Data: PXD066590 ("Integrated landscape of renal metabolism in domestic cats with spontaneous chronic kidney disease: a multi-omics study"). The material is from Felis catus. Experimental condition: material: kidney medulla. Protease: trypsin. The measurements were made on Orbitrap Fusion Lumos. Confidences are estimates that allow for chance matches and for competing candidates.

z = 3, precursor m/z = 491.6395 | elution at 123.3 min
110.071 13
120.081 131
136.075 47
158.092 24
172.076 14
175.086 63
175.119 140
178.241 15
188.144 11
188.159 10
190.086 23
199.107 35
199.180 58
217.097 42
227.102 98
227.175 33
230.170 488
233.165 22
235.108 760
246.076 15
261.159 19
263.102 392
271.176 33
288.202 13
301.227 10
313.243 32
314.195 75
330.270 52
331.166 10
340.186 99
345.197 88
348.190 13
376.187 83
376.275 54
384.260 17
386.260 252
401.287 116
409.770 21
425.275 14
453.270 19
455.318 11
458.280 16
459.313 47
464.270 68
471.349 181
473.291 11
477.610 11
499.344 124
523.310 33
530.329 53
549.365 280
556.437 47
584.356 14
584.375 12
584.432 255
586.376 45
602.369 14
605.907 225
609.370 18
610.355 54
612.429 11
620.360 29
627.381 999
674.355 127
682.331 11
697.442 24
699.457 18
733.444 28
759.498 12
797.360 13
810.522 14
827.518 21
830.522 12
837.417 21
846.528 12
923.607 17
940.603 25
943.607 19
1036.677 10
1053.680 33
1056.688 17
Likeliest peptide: DFLLK[TMT6plex]PELLR
Assignment confidence: confident, 99%
Alternatives: none
Modifications: a TMT 6/10/11-plex tag on K5
Chemical formula: C67[13C]4H118N15[15N]O17
Calculated mass: 1471.8965 Da
Mass error: +0.1 ppm
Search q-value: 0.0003
Residues the ladder does not order: D1-F2, L4-K5
Peak identities: y1 (175.119); y2 (288.202); y3 (401.287); y4 (530.329); y5 (627.381); y5^2+ (314.195); y7^2+ (549.365); y8^2+ (605.907); b2 (263.102); b3 (376.187); b5 (846.528); y1-NH3 (158.092); y2-NH3 (271.176); y3-NH3 (384.260); y5-H2O (609.370); y5-NH3 (610.355); b8-H2O^2+ (584.356); a2 (235.108); a3 (348.190); int. PE-CO (199.107); int. LL-CO (199.180); int. PE (227.102); int. LL (227.175); int. FL-CO (233.165); int. FL (261.159); int. PEL (340.186); int. PELL (453.270); int. K[TMT6plex]P (455.318); int. LK[TMT6plex] (471.349); int. LLK[TMT6plex] (584.432); int. LK[TMT6plex]PE (697.442); Imm-F (120.081); whole tag (230.170)